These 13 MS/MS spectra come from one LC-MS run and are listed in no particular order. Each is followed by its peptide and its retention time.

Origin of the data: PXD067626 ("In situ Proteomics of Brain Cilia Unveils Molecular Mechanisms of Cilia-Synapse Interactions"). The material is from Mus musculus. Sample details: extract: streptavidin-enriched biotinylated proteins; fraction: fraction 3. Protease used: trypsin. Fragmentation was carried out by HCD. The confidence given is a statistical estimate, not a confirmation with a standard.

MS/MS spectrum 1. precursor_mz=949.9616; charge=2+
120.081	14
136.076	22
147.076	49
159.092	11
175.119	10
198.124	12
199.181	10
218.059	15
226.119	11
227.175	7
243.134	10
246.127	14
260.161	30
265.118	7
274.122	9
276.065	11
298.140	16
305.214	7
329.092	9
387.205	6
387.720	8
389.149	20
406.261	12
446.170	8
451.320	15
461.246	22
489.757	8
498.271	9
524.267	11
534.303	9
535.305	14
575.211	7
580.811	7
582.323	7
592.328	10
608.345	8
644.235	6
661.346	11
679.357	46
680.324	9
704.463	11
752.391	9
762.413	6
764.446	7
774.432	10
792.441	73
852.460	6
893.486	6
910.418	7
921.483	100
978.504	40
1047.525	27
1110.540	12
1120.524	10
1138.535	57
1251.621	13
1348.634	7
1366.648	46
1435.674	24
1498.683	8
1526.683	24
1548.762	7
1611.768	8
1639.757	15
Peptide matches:
#1 (tmtpro)-TEGSLEGC(cam)LDC(cam)LLQ - very strong
Fragment annotation:
- 147.076: y1
- 199.181: int. LL-CO
- 218.059: int. GC(cam)
- 227.175: int. LL
- 243.134: y2-NH3
- 246.127: int. C(cam)L-CO
- 260.161: y2
- 274.122: int. C(cam)L
- 276.065: int. DC(cam)
- 305.214: cleaved tag
- 387.205: int. C(cam)LL
- 389.149: int. C(cam)LD
- 406.261: b1
- 446.170: int. GC(cam)LD
- 535.305: b2
- 592.328: b3
- 661.346: b4-H2O
- 679.357: b4
- 764.446: a5
- 774.432: b5-H2O
- 792.441: b5
- 893.486: a6
- 921.483: b6
- 978.504: b7
- 1110.540: a8
- 1120.524: b8-H2O
- 1138.535: b8
- 1251.621: b9
- 1348.634: b10-H2O
- 1366.648: b10
- 1498.683: a11
- 1526.683: b11
- 1611.768: a12
- 1639.757: b12
RT: 78.6 min

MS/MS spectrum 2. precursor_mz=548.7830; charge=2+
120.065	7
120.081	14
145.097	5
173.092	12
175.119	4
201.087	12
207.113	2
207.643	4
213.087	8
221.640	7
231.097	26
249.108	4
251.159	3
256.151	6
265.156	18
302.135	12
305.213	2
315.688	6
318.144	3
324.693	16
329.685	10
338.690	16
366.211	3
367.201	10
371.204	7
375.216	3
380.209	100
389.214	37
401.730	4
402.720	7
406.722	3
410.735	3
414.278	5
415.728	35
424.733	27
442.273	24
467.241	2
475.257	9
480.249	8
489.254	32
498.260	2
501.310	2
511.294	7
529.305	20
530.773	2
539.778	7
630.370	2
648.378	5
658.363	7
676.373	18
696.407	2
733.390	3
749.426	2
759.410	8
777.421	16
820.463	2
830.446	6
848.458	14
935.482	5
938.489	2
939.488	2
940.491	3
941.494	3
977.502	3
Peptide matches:
#1 (tmtpro)-HSFTAET - very strong
Fragment annotation:
- 120.065: y1
- 120.081: imm F
- 145.097: int. TA-CO
- 173.092: int. TA
- 201.087: int. AE
- 231.097: y2-H2O
- 249.108: y2
- 302.135: y3-H2O
- 305.213: cleaved tag
- 380.209: b4-H2O 2+
- 389.214: b4 2+
- 414.278: a1
- 415.728: b5-H2O 2+
- 424.733: b5 2+
- 442.273: b1
- 480.249: b6-H2O 2+
- 489.254: b6 2+
- 501.310: a2
- 511.294: b2-H2O
- 529.305: b2
- 539.778: precursor-H2O 2+
- 648.378: a3
- 658.363: b3-H2O
- 676.373: b3
- 749.426: a4
- 759.410: b4-H2O
- 777.421: b4
- 820.463: a5
- 830.446: b5-H2O
- 848.458: b5
- 977.502: b6
RT: 18.5 min

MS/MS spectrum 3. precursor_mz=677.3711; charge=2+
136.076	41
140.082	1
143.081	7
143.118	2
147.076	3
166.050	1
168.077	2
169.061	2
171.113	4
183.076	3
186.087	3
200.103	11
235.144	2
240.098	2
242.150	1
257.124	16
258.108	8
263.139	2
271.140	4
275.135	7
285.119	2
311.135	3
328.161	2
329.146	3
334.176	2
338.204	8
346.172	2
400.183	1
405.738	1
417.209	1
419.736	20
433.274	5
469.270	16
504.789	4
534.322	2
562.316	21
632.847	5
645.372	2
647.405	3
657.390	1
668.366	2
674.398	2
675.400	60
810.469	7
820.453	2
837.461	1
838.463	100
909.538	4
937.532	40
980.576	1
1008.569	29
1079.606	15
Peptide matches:
#1 (tmtpro)-QELYVAAQGA - very strong
Fragment annotation:
- 136.076: imm Y
- 143.081: int. AA
- 143.118: int. VA-CO
- 147.076: y2
- 171.113: int. VA
- 186.087: int. QG
- 200.103: int. AQ
- 235.144: int. YV-CO
- 242.150: int. VAA
- 257.124: y3-H2O
- 258.108: y3-NH3
- 263.139: int. YV
- 271.140: int. AAQ
- 275.135: y3
- 328.161: y4-H2O
- 329.146: y4-NH3
- 334.176: int. YVA
- 346.172: y4
- 400.183: y5-NH3
- 417.209: y5
- 433.274: b1
- 534.322: a2
- 562.316: b2
- 647.405: a3
- 657.390: b3-H2O
- 668.366: precursor-H2O 2+
- 675.400: b3
- 810.469: a4
- 820.453: b4-H2O
- 838.463: b4
- 909.538: a5
- 937.532: b5
- 980.576: a6
- 1008.569: b6
- 1079.606: b7
RT: 47.2 min

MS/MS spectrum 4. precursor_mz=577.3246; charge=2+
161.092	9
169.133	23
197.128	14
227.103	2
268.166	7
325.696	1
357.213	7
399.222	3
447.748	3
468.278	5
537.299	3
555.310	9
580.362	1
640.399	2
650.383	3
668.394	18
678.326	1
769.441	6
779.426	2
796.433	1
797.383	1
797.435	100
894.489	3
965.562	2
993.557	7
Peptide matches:
#1 (tmtpro)-YSLEPVAA - very strong
Fragment annotation:
- 161.092: y2
- 169.133: int. PV-CO
- 197.128: int. PV
- 227.103: int. EP
- 268.166: int. PVA
- 357.213: y4
- 468.278: b1
- 537.299: b2-H2O
- 555.310: b2
- 640.399: a3
- 650.383: b3-H2O
- 668.394: b3
- 769.441: a4
- 779.426: b4-H2O
- 797.435: b4
- 894.489: b5
- 965.562: a6
- 993.557: b6
RT: 54.3 min

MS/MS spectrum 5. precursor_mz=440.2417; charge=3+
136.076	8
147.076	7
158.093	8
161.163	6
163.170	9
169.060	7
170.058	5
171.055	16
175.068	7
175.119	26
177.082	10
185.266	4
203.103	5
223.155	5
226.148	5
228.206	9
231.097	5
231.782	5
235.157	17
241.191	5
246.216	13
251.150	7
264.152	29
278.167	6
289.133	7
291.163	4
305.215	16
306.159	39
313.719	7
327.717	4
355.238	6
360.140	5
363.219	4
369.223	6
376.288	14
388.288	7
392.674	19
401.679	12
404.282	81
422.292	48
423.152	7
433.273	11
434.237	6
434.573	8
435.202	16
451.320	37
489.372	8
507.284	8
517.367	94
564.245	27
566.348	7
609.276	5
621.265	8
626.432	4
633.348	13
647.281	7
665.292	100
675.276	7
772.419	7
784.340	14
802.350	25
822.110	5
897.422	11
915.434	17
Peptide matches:
#1 (tmtpro)-VLHTEEMR - very strong
Fragment annotation:
- 158.093: y1-NH3
- 175.119: y1
- 203.103: int. TE-CO
- 223.155: int. LH-CO
- 231.097: int. TE
- 251.150: int. LH
- 289.133: y2-NH3
- 305.215: cleaved tag
- 306.159: y2
- 327.717: b3 2+
- 360.140: int. TEE
- 376.288: a1
- 392.674: y6-H2O 2+
- 401.679: y6 2+
- 404.282: b1
- 434.237: precursor-H2O 3+
- 434.573: precursor-H2O 3+ iso1
- 435.202: y3
- 489.372: a2
- 507.284: b6 2+
- 517.367: b2
- 564.245: y4
- 626.432: a3
- 647.281: y5-H2O
- 665.292: y5
- 784.340: y6-H2O
- 802.350: y6
- 897.422: y7-H2O
- 915.434: y7
RT: 29.7 min

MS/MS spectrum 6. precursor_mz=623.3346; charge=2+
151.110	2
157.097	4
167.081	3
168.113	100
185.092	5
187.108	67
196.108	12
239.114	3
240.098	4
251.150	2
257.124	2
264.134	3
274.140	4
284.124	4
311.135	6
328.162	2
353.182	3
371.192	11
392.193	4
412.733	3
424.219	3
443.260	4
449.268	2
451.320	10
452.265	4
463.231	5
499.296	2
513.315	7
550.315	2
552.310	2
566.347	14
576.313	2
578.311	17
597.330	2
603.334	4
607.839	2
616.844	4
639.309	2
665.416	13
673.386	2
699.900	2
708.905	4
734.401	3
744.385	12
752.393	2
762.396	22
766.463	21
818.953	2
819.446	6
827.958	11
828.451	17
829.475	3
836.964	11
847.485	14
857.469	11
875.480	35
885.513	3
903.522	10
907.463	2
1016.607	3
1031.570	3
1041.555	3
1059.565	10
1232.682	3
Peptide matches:
#1 (tmtpro)-GSEPSLPSPA - very strong
Fragment annotation:
- 187.108: y2
- 274.140: y3
- 353.182: y4-H2O
- 371.192: y4
- 449.268: b2
- 550.315: a3
- 578.311: b3
- 734.401: a5
- 744.385: b5-H2O
- 762.396: b5
- 847.485: a6
- 857.469: b6-H2O
- 875.480: b6
- 1031.570: a8
- 1041.555: b8-H2O
- 1059.565: b8
RT: 43.4 min

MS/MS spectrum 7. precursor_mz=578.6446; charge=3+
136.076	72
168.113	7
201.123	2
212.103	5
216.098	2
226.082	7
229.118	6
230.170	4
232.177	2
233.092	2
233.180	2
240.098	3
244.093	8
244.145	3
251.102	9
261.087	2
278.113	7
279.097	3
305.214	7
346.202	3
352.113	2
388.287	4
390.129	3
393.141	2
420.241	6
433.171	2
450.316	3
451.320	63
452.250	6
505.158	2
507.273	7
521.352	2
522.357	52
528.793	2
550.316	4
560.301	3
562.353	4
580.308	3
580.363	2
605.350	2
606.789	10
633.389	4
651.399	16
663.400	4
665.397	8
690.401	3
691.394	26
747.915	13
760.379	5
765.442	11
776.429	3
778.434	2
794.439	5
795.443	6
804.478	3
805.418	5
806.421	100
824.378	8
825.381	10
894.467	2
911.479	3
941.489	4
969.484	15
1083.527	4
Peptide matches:
#1 (tmtpro)-DSALDYNEAK(tmtpro) - very strong
Fragment annotation:
- 136.076: imm Y
- 201.123: int. LD-CO
- 216.098: int. NE-CO
- 226.082: int. NE-H2O
- 229.118: int. LD
- 244.093: int. NE
- 251.102: int. DY-CO
- 278.113: int. YN
- 279.097: int. DY
- 305.214: cleaved tag
- 393.141: int. DYN
- 420.241: b1
- 451.320: y1
- 507.273: b2
- 522.357: y2
- 550.316: a3
- 560.301: b3-H2O
- 633.389: y3-H2O
- 651.399: y3
- 663.400: a4
- 691.394: b4
- 765.442: y4
- 806.421: b5
- 911.479: y5-NH3
- 941.489: a6
- 969.484: b6
- 1083.527: b7
RT: 38.8 min

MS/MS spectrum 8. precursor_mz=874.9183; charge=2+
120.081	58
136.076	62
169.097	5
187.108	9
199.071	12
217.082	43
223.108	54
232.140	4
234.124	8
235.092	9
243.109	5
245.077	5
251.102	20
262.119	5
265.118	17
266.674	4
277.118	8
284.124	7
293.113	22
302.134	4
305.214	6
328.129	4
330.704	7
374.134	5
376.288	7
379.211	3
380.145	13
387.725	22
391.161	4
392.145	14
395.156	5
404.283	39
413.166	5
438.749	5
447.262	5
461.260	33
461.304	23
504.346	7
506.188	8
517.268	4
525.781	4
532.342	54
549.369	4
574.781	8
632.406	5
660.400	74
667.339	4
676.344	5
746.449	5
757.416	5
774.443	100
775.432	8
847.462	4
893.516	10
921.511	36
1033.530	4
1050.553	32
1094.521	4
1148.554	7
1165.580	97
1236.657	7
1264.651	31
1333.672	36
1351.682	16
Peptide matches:
#1 (tmtpro)-VGAQNFEDVSYES - very strong
Fragment annotation:
- 120.081: imm F
- 136.076: imm Y
- 169.097: int. VS-H2O
- 187.108: int. VS
- 217.082: y2-H2O
- 223.108: int. SY-CO
- 234.124: int. NF-CO
- 235.092: y2
- 243.109: int. QN
- 245.077: int. ED
- 251.102: int. SY
- 262.119: int. NF
- 265.118: int. YE-CO
- 277.118: int. FE
- 284.124: int. DVS-H2O
- 293.113: int. YE
- 302.134: int. DVS
- 305.214: cleaved tag
- 374.134: int. FED-H2O
- 376.288: a1
- 380.145: y3-H2O
- 391.161: int. NFE
- 392.145: int. FED
- 404.283: b1
- 461.304: b2
- 504.346: a3
- 506.188: int. NFED
- 532.342: b3
- 632.406: a4
- 660.400: b4
- 746.449: a5
- 757.416: b5-NH3
- 774.443: b5
- 893.516: a6
- 921.511: b6
- 1033.530: b7-NH3
- 1050.553: b7
- 1148.554: b8-NH3
- 1165.580: b8
- 1236.657: a9
- 1264.651: b9
- 1333.672: b10-H2O
- 1351.682: b10
RT: 55.6 min

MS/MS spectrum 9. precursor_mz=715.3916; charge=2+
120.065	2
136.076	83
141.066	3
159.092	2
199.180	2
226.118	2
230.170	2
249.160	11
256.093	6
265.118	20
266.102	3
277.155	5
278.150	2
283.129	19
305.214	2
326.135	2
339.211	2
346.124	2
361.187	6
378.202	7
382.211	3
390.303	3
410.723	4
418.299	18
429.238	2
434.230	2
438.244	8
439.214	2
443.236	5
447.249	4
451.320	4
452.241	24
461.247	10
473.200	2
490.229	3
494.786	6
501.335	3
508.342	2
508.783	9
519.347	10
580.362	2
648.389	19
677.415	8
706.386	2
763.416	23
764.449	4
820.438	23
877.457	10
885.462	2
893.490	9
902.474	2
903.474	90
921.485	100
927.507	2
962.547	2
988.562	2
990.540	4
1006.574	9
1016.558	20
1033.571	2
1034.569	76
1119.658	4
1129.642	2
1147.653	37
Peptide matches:
#1 (tmtpro)-ITEDGTLLYT - very strong
Fragment annotation:
- 120.065: y1
- 136.076: imm Y
- 249.160: int. LY-CO
- 265.118: y2-H2O
- 277.155: int. LY
- 283.129: y2
- 305.214: cleaved tag
- 346.124: int. TED
- 378.202: y3-H2O
- 390.303: a1
- 418.299: b1
- 501.335: b2-H2O
- 519.347: b2
- 648.389: b3
- 706.386: precursor-H2O 2+
- 763.416: b4
- 820.438: b5
- 893.490: a6
- 903.474: b6-H2O
- 921.485: b6
- 1006.574: a7
- 1016.558: b7-H2O
- 1034.569: b7
- 1119.658: a8
- 1129.642: b8-H2O
- 1147.653: b8
RT: 70.2 min

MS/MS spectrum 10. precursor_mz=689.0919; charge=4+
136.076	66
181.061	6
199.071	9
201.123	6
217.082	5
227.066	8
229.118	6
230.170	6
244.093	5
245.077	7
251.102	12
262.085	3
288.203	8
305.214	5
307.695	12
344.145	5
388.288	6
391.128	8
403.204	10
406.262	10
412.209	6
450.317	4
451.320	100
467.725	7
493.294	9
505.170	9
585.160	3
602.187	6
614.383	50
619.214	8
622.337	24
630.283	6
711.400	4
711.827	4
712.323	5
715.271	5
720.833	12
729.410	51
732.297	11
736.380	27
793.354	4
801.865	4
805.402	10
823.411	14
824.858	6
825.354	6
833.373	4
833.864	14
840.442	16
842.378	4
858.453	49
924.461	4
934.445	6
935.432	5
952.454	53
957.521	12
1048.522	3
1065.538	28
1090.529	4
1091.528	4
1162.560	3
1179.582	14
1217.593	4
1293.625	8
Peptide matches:
#1 (tmtpro)-TSQ(deam)NSELNNM(ox)QDLVEDYK(tmtpro) - strong
#2 (tmtpro)-TSQN(deam)SELNNM(ox)QDLVEDYK(tmtpro) - very weak
Positional isomers that this scan does not fully resolve.
Fragment annotation (top candidate):
- 136.076: imm Y
- 199.071: int. SQ(deam)-H2O
- 201.123: int. DL-CO
- 217.082: int. SQ(deam)
- 227.066: int. ED-H2O
- 229.118: int. DL
- 244.093: int. Q(deam)N
- 245.077: int. ED
- 262.085: int. NM(ox)
- 305.214: cleaved tag
- 307.695: y2 2+
- 344.145: int. VED
- 391.128: int. M(ox)QD
- 406.262: b1
- 451.320: y1
- 493.294: b2
- 505.170: int. NM(ox)QD
- 614.383: y2
- 622.337: b3
- 711.400: y3-H2O
- 729.410: y3
- 736.380: b4
- 805.402: b5-H2O
- 823.411: b5
- 840.442: y4-H2O
- 858.453: y4
- 924.461: a6
- 934.445: b6-H2O
- 935.432: b6-NH3
- 952.454: b6
- 957.521: y5
- 1065.538: b7
- 1162.560: b8-NH3
- 1179.582: b8
- 1293.625: b9
RT: 58.5 min

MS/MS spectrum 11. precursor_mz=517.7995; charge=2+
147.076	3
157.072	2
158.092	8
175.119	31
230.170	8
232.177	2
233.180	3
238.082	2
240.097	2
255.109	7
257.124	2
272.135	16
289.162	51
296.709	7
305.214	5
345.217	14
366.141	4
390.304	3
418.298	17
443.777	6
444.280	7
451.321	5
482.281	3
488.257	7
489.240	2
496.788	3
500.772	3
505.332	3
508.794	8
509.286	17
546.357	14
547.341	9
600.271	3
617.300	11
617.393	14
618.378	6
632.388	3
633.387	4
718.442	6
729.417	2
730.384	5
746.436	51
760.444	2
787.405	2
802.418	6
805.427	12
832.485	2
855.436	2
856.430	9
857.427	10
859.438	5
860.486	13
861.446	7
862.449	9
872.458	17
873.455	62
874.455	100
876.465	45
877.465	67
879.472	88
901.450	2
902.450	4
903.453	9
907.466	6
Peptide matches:
#1 (tmtpro)-LQAEGGR - strong
Fragment annotation:
- 158.092: y1-NH3
- 175.119: y1
- 272.135: y3-NH3
- 289.162: y3
- 305.214: cleaved tag
- 390.304: a1
- 418.298: b1
- 489.240: y5
- 508.794: precursor-H2O 2+
- 509.286: precursor-NH3 2+
- 546.357: b2
- 600.271: y6-NH3
- 617.300: y6
- 617.393: b3
- 718.442: a4
- 729.417: b4-NH3
- 746.436: b4
- 832.485: a6
- 860.486: b6
RT: 12.6 min

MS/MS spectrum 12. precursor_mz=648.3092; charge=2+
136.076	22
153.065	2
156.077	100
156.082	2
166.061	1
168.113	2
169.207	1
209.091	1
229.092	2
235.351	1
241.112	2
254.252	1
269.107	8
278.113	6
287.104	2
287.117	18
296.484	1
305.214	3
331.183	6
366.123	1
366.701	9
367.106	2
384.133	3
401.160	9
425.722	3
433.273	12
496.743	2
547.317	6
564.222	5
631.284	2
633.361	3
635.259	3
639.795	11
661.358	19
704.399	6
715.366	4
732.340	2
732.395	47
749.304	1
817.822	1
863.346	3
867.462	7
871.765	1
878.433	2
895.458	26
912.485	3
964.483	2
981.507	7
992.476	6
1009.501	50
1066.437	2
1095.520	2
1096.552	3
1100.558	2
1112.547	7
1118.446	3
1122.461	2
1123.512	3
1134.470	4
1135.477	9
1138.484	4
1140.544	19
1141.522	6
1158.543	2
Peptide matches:
#1 (tmtpro)-QNNAYNMH - very strong
Fragment annotation:
- 136.076: imm Y
- 156.077: y1
- 229.092: int. NN
- 269.107: y2-H2O
- 278.113: int. YN
- 287.117: y2
- 305.214: cleaved tag
- 384.133: y3-NH3
- 401.160: y3
- 433.273: b1
- 547.317: b2
- 564.222: y4
- 633.361: a3
- 635.259: y5
- 639.795: precursor-NH3 2+
- 661.358: b3
- 704.399: a4
- 715.366: b4-NH3
- 732.395: b4
- 749.304: y6
- 863.346: y7
- 867.462: a5
- 878.433: b5-NH3
- 895.458: b5
- 981.507: a6
- 992.476: b6-NH3
- 1009.501: b6
- 1112.547: a7
- 1123.512: b7-NH3
- 1140.544: b7
RT: 12.6 min

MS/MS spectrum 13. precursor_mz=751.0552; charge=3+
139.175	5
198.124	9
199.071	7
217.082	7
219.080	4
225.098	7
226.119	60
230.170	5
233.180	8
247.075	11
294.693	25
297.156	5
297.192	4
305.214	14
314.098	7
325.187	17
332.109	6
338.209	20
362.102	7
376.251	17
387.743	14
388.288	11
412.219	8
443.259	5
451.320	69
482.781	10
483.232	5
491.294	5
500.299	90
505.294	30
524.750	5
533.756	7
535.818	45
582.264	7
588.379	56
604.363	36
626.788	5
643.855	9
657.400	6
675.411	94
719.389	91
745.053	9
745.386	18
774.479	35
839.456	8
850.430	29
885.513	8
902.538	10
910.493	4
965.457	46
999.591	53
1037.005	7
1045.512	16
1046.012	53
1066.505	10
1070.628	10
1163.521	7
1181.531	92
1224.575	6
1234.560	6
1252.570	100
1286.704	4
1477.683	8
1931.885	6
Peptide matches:
#1 (tmtpro)-AEVDMDTDAPQVSHK(tmtpro) - very strong
Fragment annotation:
- 198.124: int. PQ-CO
- 199.071: int. DT-H2O
- 217.082: int. DT
- 219.080: int. DM-CO
- 225.098: int. SH
- 226.119: int. PQ
- 247.075: int. DM
- 294.693: y2 2+
- 297.156: int. APQ
- 305.214: cleaved tag
- 314.098: int. DTD-H2O
- 325.187: int. PQV
- 332.109: int. DTD
- 338.209: y3 2+
- 362.102: int. DMD
- 376.251: b1
- 387.743: y4 2+
- 412.219: int. PQVS
- 443.259: y5-NH3 2+
- 451.320: y1
- 491.294: y6-H2O 2+
- 500.299: y6 2+
- 505.294: b2
- 535.818: y7 2+
- 588.379: y2
- 604.363: b3
- 643.855: y9 2+
- 657.400: y3-H2O
- 675.411: y3
- 719.389: b4
- 745.053: precursor-H2O 3+
- 745.386: precursor-NH3 3+
- 774.479: y4
- 850.430: b5
- 885.513: y5-NH3
- 902.538: y5
- 965.457: b6
- 999.591: y6
- 1066.505: b7
- 1070.628: y7
- 1163.521: b8-H2O
- 1181.531: b8
- 1224.575: a9
- 1234.560: b9-H2O
- 1252.570: b9
- 1286.704: y9
- 1477.683: b11
RT: 41.4 min